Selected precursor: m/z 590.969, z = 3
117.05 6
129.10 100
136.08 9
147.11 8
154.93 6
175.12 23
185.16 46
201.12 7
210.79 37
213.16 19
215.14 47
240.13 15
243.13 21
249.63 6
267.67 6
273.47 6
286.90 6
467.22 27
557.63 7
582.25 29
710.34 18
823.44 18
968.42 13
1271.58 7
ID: IEEKEGYVLKDYER (0.90)
Molecular formula: C79H123N19O27 | Bond coverage: 6 of 13 | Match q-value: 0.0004 | Protein match: Putative cysteine ligase BshC (bshC, P55342) | Residues: 477-490 | Species: Bacillus subtilis | Measured neutral mass: 1769.885 Da | Order not fixed by the main ion series: I1-E2, E3-V8, Y12-E13
What each peak is:
117.05 6 unassigned
129.10 100 unassigned
136.08 9 imm Y
147.11 8 unassigned
154.93 6 unassigned
175.12 23 y1
185.16 46 unassigned
201.12 7 unassigned
210.79 37 unassigned
213.16 19 unassigned
215.14 47 a2
240.13 15 unassigned
243.13 21 b2
249.63 6 unassigned
267.67 6 unassigned
273.47 6 unassigned
286.90 6 unassigned
467.22 27 y3
557.63 7 unassigned
582.25 29 y4
710.34 18 y5
823.44 18 y6
968.42 13 unassigned
1271.58 7 unassigned

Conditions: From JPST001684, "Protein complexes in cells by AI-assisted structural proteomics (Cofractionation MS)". Organism(s): Bacillus subtilis subsp. subtilis str. 168. Sample details: strain: 168. Cleaved with trypsin. Mass spectrometer used: Q Exactive.